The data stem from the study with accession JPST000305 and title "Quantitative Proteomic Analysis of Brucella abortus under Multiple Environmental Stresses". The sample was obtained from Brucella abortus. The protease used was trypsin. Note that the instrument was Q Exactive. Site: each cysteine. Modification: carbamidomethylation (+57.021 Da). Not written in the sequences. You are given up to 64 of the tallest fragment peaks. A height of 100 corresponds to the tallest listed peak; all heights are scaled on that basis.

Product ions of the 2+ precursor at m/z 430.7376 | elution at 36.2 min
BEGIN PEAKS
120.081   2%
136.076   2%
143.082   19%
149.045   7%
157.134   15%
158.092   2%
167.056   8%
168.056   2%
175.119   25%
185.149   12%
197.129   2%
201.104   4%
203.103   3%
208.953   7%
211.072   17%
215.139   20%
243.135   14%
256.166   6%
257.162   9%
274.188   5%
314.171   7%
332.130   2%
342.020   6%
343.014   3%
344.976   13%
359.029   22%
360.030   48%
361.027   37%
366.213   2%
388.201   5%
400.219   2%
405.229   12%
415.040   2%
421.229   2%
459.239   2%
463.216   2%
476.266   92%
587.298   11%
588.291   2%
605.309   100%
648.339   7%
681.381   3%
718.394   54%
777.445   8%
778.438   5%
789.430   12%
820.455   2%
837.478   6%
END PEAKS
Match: AALEAMVR - confident
Modifications: none
Precursor mass error: +2.4 ppm
From protein: Enoyl-[acyl-carrier-protein] reductase [NADH] (fabI-2, Q57A95)
Location: 165-172
Neutral mass: 859.461 Da
Order not shown by the fragments: none
Peak labels:
m/z 143.08: b2+
m/z 158.09: y1-NH3+
m/z 175.12: y1+
m/z 215.14: internal LE-CO
m/z 243.14: internal LE
m/z 256.17: b3+
m/z 257.16: y2-NH3+
m/z 274.19: y2+
m/z 314.17: internal ALE
m/z 332.13: internal EAM
m/z 388.20: y3-NH3+
m/z 405.23: y3+
m/z 459.24: y4-NH3+
m/z 476.27: y4+
m/z 587.30: y5-H2O+
m/z 605.31: y5+
m/z 718.39: y6+
m/z 789.43: y7+